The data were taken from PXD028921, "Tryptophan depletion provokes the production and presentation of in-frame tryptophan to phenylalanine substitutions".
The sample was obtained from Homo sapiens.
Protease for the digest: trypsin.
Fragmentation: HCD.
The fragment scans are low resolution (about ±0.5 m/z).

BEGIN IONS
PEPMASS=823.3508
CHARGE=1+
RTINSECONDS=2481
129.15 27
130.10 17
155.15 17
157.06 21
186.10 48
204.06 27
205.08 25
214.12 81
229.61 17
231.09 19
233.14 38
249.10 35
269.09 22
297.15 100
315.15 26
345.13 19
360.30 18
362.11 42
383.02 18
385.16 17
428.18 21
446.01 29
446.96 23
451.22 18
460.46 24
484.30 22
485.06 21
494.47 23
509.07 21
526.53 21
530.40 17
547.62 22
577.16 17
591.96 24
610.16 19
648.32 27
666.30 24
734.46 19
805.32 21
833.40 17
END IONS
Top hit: NVTMETE - very high
Mods: none
Molecular formula: C32H54N8O15S
Precursor mass error: +0.7 ppm
Share of listed intensity explained: 37%
Bond coverage: 3 of 6
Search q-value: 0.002
Protein's organism: Homo sapiens
Fragment annotation:
mz,ion
186.10,a2
214.12,b2
231.09,y2-18
249.10,y2
297.15,b3-18
315.15,b3
428.18,b4-18
610.16,y5
648.32,a6
805.32,precursor-18